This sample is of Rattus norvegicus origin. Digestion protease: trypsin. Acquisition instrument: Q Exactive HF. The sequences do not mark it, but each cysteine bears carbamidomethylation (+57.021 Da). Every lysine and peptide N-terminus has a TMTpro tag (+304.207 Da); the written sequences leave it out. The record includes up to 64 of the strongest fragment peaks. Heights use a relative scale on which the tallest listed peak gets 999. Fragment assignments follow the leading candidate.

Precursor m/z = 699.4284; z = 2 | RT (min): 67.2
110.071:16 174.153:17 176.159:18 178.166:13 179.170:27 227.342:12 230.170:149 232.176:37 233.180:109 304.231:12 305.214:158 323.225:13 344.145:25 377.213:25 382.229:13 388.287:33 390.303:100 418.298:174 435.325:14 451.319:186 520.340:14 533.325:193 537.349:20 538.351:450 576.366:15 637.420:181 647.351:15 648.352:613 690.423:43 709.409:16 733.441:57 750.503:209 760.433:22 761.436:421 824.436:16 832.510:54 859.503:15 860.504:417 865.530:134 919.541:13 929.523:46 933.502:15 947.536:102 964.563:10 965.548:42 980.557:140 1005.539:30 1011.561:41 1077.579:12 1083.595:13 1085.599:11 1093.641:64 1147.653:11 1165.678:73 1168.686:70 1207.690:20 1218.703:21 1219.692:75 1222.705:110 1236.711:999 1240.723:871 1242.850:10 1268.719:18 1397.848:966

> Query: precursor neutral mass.
1396.842 Da, found by subtracting 1.00728 from the m/z and multiplying the difference by 2.

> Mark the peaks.
305.214	intact tag
344.145	DDL internal
390.303	a1
418.298	b1
451.319	y1
520.340	y2-H2O
533.325	b2
538.351	y2
637.420	y3
648.352	b3
690.423	precursor-H2O++
733.441	a4
750.503	y4
761.436	b4
832.510	a5
860.504	b5
865.530	y5
919.541	a6
929.523	b6-H2O
947.536	b6
980.557	y6
1397.848	precursor

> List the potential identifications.
LDDLVSK
Confidence: very strong, 99%

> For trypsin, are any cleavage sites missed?
Count: 0.

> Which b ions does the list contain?
b1, b2, b3, b4, b5 and b6.